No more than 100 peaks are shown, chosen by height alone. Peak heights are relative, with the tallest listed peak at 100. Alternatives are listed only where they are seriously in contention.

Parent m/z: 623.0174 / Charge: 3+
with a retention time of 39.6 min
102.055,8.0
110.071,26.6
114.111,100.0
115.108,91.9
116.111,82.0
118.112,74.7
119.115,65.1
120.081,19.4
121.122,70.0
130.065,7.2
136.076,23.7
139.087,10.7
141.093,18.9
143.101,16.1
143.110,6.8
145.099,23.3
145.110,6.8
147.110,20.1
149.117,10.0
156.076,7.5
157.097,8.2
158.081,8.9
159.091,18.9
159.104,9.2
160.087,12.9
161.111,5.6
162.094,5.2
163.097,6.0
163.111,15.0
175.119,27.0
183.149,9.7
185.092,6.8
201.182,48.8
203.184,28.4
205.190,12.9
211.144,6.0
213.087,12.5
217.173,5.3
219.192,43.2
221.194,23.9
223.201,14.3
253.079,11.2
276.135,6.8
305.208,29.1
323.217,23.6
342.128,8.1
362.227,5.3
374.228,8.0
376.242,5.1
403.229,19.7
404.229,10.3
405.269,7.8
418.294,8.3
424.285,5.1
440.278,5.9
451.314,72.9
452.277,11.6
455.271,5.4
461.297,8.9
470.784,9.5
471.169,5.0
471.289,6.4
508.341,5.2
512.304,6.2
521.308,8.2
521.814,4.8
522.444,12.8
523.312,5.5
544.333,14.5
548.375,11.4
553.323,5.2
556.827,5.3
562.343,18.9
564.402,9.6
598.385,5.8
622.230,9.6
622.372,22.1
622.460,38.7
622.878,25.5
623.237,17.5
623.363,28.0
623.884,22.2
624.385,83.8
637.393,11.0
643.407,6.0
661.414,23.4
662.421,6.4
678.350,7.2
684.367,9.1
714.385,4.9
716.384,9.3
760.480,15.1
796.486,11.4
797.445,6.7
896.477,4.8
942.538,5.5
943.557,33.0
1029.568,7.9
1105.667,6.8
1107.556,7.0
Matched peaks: y1 (451.314); y2 (637.393); y6 (1107.556); b1 (362.227); b2 (461.297); b3 (562.343); b4 (661.414); b5 (760.480); b3-H2O (544.333); b4-H2O (643.407); Imm-E (102.055); Imm-W (159.091); intact tag (305.208); reporter ion (114.111); reporter ion (115.108); reporter ion (116.111); reporter ion (118.112); reporter ion (119.115); reporter ion (121.122); b4 iso1 (662.421)
Top hit: [+304.2054]-GVTVVPDEEWK[+304.2054]
Chance of being right: 99%
Molecular formula: C71[13C]14H135N19[15N]2O25
Calculated mass: 1866.0348 Da
Mass error: -2.4 ppm
Matched intensity: 40%
Cleavages seen: 7 of 10
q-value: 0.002
Protein: Uncharacterized protein (C7M84_004809, A0A423TJE9)
Taxon: Penaeus vannamei
Measured neutral mass: 1866.030 Da

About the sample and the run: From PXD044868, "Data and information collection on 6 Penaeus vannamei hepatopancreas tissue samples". Taxonomy: Penaeus vannamei. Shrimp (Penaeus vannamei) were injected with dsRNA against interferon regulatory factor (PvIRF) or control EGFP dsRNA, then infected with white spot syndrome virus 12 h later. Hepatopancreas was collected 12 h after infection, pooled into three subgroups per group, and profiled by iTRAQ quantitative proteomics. Experimental condition: material: hepatopancreas; treatment: white spot syndrome virus infection; time: 12 h post infection. The sample was digested using trypsin. MS used: Q Exactive HF.